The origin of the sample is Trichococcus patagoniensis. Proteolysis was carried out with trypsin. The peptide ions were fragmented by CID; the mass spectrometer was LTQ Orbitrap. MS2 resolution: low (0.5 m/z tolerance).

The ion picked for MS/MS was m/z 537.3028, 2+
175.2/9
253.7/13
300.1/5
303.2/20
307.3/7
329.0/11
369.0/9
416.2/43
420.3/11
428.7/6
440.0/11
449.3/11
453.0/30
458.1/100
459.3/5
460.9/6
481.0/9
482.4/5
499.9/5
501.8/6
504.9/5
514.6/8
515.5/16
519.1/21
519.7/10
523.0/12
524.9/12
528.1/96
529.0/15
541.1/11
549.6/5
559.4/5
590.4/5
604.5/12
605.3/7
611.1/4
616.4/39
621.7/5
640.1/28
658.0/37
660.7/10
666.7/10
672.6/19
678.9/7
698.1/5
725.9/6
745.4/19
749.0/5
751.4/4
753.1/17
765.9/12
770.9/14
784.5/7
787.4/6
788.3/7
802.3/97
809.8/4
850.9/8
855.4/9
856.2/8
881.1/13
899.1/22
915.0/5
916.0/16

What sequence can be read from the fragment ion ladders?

Precursor neutral mass is 1072.591 Da (m/z 537.3028, charge state 2+).

The y ions, taken from the C-terminus, build up from water plus a proton (19.018):
y1 175.2: +156.2 = R
y2 303.2: +128.0 = K/Q
y3 416.2: +113.0 = L/I
y4 515.5: +99.3 = V
y5 616.4: +100.9 = T
y6 745.4: +129.0 = E
y7 802.3: +56.9 = G
From the end of the y ladder to the whole peptide (MH+): 271.3 = a gap, perhaps D + R

b ions, from the N-terminus, starting at a proton (1.007):
b? 329.0: +328.0 = an unresolved gap
b? 458.1: +129.1 = E
b? 559.4: +101.3 = T
b? 658.0: +98.6 = V
Remaining mass between the last b ion and MH+ - H2O: 397.6 = an unresolved gap

These singly charged ions give only part of the sequence: [gap 271.3]GETVL(K/Q)R. Read L as L or I.

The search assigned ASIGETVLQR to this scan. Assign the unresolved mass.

- ASI: calculated 271.153, observed 271.3
The whole peptide comes to 1072.588 Da, against 1072.591 measured.

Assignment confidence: very high, 99%
Peak annotations: 175.2 -> y1, 303.2 -> y2, 329.0 -> b4, 416.2 -> y3, 458.1 -> b5, 501.8 -> y9^2+, 515.5 -> y4, 528.1 -> precursor-H2O^2+, 541.1 -> b6-H2O, 559.4 -> b6, 616.4 -> y5, 658.0 -> b7, 745.4 -> y6, 784.5 -> y7-H2O, 802.3 -> y7